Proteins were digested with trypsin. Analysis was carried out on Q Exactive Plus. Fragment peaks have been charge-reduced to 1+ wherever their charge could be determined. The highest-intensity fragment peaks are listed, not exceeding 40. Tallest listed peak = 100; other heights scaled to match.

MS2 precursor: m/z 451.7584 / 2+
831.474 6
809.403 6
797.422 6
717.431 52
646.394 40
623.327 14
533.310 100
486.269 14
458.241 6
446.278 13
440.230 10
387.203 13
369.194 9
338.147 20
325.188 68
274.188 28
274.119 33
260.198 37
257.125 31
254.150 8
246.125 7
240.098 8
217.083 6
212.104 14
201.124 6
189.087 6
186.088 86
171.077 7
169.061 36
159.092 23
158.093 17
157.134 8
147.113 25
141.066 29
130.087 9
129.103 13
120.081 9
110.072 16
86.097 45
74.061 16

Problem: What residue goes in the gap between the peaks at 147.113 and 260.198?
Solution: Peak-to-peak difference 113.085; matches leucine or isoleucine (L/I), residue mass 113.084.

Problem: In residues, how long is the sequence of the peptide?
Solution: Residues: 8.

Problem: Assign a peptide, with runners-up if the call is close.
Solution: ANAISWLK
Conf.: 0.99

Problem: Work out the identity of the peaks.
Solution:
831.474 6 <y7>
809.403 6 <?>
797.422 6 <?>
717.431 52 <y6>
646.394 40 <y5>
623.327 14 <?>
533.310 100 <y4>
486.269 14 <?>
458.241 6 <internal-AISW>
446.278 13 <y3>
440.230 10 <?>
387.203 13 <internal-ISW>
369.194 9 <internal-ISW-H2O>
338.147 20 <?>
325.188 68 <?>
274.188 28 <?>
274.119 33 <internal-SW>
260.198 37 <y2>
257.125 31 <b3>
254.150 8 <?>
246.125 7 <internal-SW-CO>
240.098 8 <b3-NH3>
217.083 6 <?>
212.104 14 <?>
201.124 6 <internal-IS>
189.087 6 <?>
186.088 86 <b2>
171.077 7 <?>
169.061 36 <b2-NH3>
159.092 23 <imm(W)>
158.093 17 <a2>
157.134 8 <?>
147.113 25 <y1>
141.066 29 <?>
130.087 9 <y1-NH3>
129.103 13 <y1-H2O>
120.081 9 <?>
110.072 16 <?>
86.097 45 <imm(L/I)>
74.061 16 <?>

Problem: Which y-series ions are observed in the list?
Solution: y1, y2, y3, y4, y5, y6 and y7.